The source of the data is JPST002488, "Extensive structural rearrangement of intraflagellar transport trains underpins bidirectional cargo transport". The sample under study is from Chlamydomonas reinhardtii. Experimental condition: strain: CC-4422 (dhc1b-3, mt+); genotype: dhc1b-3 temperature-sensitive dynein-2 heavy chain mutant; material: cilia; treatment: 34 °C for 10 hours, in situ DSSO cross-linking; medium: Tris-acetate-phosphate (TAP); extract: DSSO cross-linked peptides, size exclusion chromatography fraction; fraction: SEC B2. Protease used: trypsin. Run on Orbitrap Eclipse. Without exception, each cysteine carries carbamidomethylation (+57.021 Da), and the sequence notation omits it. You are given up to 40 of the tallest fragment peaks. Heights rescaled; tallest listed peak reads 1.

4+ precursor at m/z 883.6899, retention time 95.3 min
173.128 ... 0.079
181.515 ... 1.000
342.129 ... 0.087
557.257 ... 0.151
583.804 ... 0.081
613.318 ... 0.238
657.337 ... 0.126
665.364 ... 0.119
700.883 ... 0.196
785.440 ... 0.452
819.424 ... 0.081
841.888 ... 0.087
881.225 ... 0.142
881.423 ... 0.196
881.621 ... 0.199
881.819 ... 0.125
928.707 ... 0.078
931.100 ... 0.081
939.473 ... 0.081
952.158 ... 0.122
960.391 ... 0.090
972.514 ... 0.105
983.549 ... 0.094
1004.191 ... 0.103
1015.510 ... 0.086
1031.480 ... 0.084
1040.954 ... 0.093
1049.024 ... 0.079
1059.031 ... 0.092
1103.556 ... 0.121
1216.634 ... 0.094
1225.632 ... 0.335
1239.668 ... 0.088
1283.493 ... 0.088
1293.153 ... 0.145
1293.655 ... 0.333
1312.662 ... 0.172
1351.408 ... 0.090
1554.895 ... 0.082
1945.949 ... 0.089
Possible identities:
#1 FQALVNELGMIIAATDCICVSPEDVPEEVLAK [60%]
#2 another sequence or form [40%]
Neutral mass: 3530.730 Da
Peaks accounted for: 342.129 [internal-PED], 613.318 [y11^2+], 785.440 [y7], 972.514 [b9], 1103.556 [b10], 1216.634 [b11], 1225.632 [y11], 1312.662 [y12]